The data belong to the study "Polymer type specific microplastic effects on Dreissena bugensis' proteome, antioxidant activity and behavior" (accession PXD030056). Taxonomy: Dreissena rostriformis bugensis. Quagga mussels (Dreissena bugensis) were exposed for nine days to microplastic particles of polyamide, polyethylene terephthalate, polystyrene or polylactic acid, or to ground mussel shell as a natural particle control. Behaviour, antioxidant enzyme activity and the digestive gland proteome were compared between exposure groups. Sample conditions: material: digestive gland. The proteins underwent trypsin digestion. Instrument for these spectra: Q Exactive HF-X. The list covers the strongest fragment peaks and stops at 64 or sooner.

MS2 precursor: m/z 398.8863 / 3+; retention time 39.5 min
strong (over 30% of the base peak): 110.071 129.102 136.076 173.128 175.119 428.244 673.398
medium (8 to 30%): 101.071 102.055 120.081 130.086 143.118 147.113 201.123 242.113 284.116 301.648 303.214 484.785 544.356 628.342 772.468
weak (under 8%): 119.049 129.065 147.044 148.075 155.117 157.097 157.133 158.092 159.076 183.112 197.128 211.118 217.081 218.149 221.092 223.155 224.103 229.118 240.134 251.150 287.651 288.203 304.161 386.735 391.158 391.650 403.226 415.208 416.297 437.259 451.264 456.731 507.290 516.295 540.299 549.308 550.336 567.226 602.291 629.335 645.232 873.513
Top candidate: YGTTVEQIKR [high]
PTMs: none; Formula: C52H87N15O17; Calculated monoisotopic mass: 1193.6404 Da; Precursor mass error: -2.8 ppm; Bond coverage: 9 of 9; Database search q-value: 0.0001; Residues the ladder does not order: none
Labelled peaks: 101.071 -> Q immonium, 102.055 -> E immonium, 136.076 -> Y immonium, 158.092 -> y1-NH3, 175.119 -> y1, 221.092 -> b2, 303.214 -> y2, 386.735 -> y6++, 416.297 -> y3, 437.259 -> y7++, 507.290 -> y9-H2O++, 516.295 -> y9++, 544.356 -> y4, 673.398 -> y5, 772.468 -> y6, 873.513 -> y7